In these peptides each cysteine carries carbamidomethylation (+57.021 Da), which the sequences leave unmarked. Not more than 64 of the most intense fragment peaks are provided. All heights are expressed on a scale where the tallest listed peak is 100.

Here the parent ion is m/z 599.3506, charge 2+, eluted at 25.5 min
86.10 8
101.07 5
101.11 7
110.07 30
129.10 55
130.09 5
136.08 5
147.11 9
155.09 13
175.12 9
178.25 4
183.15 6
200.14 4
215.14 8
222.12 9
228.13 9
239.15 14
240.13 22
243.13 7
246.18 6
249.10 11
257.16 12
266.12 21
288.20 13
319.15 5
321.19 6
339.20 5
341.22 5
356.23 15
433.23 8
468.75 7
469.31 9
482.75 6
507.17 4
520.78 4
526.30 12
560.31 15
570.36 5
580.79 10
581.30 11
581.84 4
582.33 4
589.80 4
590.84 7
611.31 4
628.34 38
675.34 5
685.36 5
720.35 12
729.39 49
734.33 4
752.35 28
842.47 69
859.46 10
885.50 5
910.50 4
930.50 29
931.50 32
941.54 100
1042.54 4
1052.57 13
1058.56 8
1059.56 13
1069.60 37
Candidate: KQVITPNELR
How sure: 99%
Formula: C52H92N16O16; Calculated mass: 1196.6877 Da; Error: -0.9 ppm; Bond coverage: 7 of 9; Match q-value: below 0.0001; Protein match: Aspartate carbamoyltransferase regulatory chain (pyrI, A0AAD1F836); Residues: 96-105
Interpreted peaks: 86.10: immonium L/I, 101.07: immonium Q, 101.11: a1, 175.12: y1, 200.14: QV-CO internal, 215.14: IT internal, 228.13: QV internal, 239.15: b2-H2O, 240.13: b2-NH3, 243.13: EL internal, 257.16: b2, 288.20: y2, 339.20: b3-NH3, 341.22: QVI internal, 356.23: b3, 469.31: b4, 526.30: y9-H2O++, 570.36: b5, 590.84: parent-NH3++, 611.31: y5-NH3, 628.34: y5, 729.39: y6, 842.47: y7, 910.50: b8, 941.54: y8, 1052.57: y9-NH3, 1069.60: y9

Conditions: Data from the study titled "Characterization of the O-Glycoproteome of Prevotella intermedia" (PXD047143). The sample originates from Prevotella intermedia ATCC 25611 = DSM 20706. Experimental condition: strain: ATCC 25611. Cleaved with trypsin. For these measurements the instrument was Orbitrap Fusion Lumos.